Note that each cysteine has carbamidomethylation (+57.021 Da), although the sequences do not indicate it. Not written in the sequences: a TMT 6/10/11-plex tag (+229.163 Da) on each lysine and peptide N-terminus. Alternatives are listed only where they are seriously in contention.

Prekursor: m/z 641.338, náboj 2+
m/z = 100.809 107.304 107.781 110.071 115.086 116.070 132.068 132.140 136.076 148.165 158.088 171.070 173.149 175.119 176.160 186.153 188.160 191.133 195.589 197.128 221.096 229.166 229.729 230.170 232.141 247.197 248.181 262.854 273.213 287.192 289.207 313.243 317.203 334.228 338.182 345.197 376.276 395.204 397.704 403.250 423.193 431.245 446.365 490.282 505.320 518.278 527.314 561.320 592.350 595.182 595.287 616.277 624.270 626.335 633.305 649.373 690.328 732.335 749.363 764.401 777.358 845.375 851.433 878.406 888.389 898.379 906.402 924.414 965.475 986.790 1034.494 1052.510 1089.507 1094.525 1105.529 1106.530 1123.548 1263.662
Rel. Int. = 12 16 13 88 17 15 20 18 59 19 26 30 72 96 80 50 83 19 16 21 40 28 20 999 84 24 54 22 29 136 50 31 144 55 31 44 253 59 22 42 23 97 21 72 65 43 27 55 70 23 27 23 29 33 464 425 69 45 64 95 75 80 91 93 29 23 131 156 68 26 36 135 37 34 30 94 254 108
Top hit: SNSDGSEK [0.99]
Modified residues: only the fixed ones; Chemical formula: C46[13C]8H90N12[15N]2O21; Calculated mass: 1280.6614 Da; Explained intensity: 56%; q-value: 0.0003; Protein: Isoform 4 of Guanine nucleotide-binding protein G(s) subunit alpha isoforms short (GNAS, P63092-4); Position in protein: 82-89; Species: Homo sapiens; Stretches of unproven order: none
Marked peaks: 230.170 tag ion, 633.305 b4, 649.373 y4, 376.276 y1, 317.203 b1, 906.402 b7, 431.245 b2, 764.401 y5, 878.406 a7, 851.433 y6, 777.358 b6, 490.282 a3, 592.350 y3, 690.328 b5, 965.475 y7, 505.320 y2, 749.363 a6, 289.207 a1, 518.278 b3, 403.250 a2, 888.389 b7-H2O, 616.277 b4-NH3

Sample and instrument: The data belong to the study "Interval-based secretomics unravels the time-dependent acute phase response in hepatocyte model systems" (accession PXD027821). The sample was sourced from Homo sapiens. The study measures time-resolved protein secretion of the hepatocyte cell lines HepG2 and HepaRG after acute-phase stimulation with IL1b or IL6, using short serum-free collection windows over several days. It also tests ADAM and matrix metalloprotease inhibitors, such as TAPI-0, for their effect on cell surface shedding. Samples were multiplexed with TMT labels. Conditions of this sample: material: secretome (cell culture supernatant). Proteolysis: trypsin. The peptides were measured on Q Exactive.